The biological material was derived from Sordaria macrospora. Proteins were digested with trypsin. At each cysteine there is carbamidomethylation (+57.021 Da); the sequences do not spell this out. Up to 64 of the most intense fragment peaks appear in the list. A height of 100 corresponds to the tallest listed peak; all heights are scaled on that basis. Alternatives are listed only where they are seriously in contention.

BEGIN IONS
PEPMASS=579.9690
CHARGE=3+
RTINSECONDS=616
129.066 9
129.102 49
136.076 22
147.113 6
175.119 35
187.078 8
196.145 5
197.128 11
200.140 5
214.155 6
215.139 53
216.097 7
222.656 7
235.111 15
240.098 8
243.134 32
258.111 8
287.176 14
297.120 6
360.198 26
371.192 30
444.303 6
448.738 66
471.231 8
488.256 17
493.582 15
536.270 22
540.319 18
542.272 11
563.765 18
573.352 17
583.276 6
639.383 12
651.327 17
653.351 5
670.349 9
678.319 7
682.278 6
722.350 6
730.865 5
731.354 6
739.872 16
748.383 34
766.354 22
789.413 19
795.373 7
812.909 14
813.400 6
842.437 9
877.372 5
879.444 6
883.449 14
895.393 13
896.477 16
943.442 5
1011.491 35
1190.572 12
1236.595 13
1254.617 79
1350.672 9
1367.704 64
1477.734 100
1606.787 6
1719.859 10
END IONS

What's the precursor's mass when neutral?
Computed: 1736.885 Da. Method: (m/z − 1.00728) × 3.

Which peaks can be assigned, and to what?
175.12 -> y1, 444.30 -> y3, 222.66 -> y3 2+, 573.35 -> y4, 287.18 -> y4 2+, 896.48 -> y7, 448.74 -> y7 2+, 1011.49 -> y8, 563.77 -> y9 2+, 1254.62 -> y10, 1367.70 -> y11, 748.38 -> y12 2+, 812.91 -> y13 2+, 542.27 -> y13 3+, 243.13 -> b2, 371.19 -> b3, 583.28 -> b10 2+, 879.44 -> y7-NH3, 1236.60 -> y10-H2O, 1350.67 -> y11-NH3, 1477.73 -> y12-H2O, 739.87 -> y12-NH3 2+, 1606.79 -> y13-H2O, 215.14 -> a2, 240.10 -> internal-EQ-H2O, 258.11 -> internal-EQ

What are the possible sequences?
LEQIKDDHADEIRR - very strong